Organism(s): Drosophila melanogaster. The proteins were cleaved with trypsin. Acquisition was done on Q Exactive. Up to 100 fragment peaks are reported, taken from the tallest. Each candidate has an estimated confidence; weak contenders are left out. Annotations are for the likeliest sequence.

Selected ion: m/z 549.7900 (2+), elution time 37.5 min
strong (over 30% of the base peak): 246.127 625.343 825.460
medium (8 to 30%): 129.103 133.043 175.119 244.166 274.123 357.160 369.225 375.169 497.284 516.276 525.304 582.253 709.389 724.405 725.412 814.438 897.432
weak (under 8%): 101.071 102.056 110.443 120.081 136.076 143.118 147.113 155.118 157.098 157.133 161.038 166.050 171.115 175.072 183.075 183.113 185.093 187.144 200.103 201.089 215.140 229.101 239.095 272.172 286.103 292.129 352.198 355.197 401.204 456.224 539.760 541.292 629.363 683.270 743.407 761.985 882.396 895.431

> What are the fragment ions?
101.071 -> imm. Q | 133.043 -> a1 | 175.119 -> y1 | 187.144 -> int. IT-CO | 215.140 -> int. IT | 246.127 -> a2 | 272.172 -> y2 | 274.123 -> b2 | 352.198 -> y3-NH3 | 357.160 -> b3-H2O | 369.225 -> y3 | 375.169 -> b3 | 456.224 -> b4-H2O | 497.284 -> y4 | 625.343 -> y5 | 724.405 -> y6 | 825.460 -> y7

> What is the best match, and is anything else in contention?
C[Carbamidomethyl]ITVQQPPR, 99%

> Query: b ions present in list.
b2 and b3.

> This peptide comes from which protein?
Sperm protein (Mst98Ca, Q24403), residues 47 to 55; the same sequence is also encoded elsewhere (other genes: 1).

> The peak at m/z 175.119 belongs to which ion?
Peak m/z 175.119 -> y1: the last residue (R), charge 1+.

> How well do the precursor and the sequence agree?
The theoretical m/z is 549.7899, which gives an error of +0.3 ppm.